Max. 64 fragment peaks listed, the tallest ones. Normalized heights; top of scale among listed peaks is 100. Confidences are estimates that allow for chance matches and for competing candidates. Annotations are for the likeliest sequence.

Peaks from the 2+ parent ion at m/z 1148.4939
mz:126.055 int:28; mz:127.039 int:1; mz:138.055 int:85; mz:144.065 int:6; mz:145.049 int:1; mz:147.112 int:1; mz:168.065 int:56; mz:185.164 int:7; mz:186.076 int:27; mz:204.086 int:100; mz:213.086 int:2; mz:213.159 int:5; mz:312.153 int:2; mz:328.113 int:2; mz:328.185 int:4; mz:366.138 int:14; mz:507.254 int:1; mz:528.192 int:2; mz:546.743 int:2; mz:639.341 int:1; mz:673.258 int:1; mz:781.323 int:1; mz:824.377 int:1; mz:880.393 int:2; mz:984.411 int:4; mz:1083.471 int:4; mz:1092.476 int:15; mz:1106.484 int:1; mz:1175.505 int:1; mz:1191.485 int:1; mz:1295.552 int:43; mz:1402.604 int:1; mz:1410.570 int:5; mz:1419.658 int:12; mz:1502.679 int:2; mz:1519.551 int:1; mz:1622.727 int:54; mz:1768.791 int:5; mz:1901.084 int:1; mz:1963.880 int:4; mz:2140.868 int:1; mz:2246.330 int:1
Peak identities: 138.06 oxonium HexNAc fragment, 144.07 oxonium HexNAc fragment, 147.11 y1, 168.07 oxonium HexNAc-2H2O, 185.16 a2, 186.08 oxonium HexNAc-H2O, 204.09 oxonium HexNAc, 213.09 DP internal, 213.16 b2, 312.15 PDV internal, 328.11 DPD internal, 328.19 b3, 366.14 oxonium HexHexNAc, 507.25 y4, 528.19 oxonium Hex2HexNAc, 546.74 y9(2+), 673.26 PDVC[Carbamidomethyl]NS internal, 781.32 y6, 880.39 y7, 1092.48 y9, 1419.66 Y0, 1622.73 Y1, 1768.79 Y1+Fuc
Possible identities: {"VLDPDVC[Carbamidomethyl]N[Glycan:HexNAc2Hex2Fuc1]SSWK": "90%"}
Monoisotopic mass: 2294.9723 Da
Explained intensity: 80%
Source protein: Serine protease 57 (PRSS57, Q6UWY2)
Species: Homo sapiens
Measured neutral mass: 2294.973 Da
Stretches of unproven order: V1-L2, P4-D5, C7-N8, S9-W11

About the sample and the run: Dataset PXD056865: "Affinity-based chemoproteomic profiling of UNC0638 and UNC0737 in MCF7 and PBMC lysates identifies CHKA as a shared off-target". Species of origin: Homo sapiens. Conditions of this sample: strain: peripheral blood mononuclear cells; material: whole cell lysate; extract: affinity pull-down on immobilised UNC0965 (biotinylated UNC0638). Cleavage enzyme: trypsin. Instrument for these spectra: Q Exactive. The software merged each recognised isotope cluster into one peak at charge 1.